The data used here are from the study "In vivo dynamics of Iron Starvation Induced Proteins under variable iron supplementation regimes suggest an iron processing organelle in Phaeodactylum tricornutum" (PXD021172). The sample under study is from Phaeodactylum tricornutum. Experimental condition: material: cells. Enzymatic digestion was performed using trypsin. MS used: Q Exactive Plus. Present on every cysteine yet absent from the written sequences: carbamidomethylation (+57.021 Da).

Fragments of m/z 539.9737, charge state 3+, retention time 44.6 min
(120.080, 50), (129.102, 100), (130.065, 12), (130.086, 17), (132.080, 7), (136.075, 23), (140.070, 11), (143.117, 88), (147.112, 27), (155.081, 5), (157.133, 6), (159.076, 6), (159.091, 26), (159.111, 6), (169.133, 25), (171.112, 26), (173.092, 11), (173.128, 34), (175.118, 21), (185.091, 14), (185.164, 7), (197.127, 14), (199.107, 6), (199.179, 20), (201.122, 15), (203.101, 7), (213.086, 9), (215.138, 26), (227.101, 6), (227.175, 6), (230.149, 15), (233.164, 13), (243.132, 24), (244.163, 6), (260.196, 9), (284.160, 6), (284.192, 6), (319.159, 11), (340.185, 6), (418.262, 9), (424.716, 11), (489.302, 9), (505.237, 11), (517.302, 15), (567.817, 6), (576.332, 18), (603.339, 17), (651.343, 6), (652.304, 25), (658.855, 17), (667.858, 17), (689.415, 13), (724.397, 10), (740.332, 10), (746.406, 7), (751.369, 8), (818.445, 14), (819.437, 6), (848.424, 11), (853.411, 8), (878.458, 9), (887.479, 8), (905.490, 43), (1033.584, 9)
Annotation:
- 147.112: y1 +K
- 260.196: y2 +L
- 418.262: y4 +GT
- 489.302: y5 +A
- 576.332: y6 +S
- 689.415: y7 +L
- 905.490: y9 +SE
- 1033.584: y10 +K
- 517.302: y10^2
- 567.817: y11^2 +T
- 603.339: y12^2 +A
- 667.858: y13^2 +E
- 724.397: y14^2 +I
- 171.112: b2 +GI
- 284.192: b3 +I
- 129.102: y1-H2O
- 130.086: y1-NH3
- 201.122: y4-NH3^2
- 887.479: y9-H2O
- 658.855: y13-H2O^2
- 143.117: a2
ID: GIIEATKSELSAGTLK (prob. 99%)
Chemical formula: C70H124N18O25 | Monoisotopic mass: 1616.8985 Da | Share of listed intensity explained: 46% | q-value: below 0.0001 | From protein: RAD23 (hRad23, B7FSN5) | Organism: Phaeodactylum tricornutum | Observed mass: 1616.899 Da | Order taken from the database: G1-I2, S8-E9, G13-T14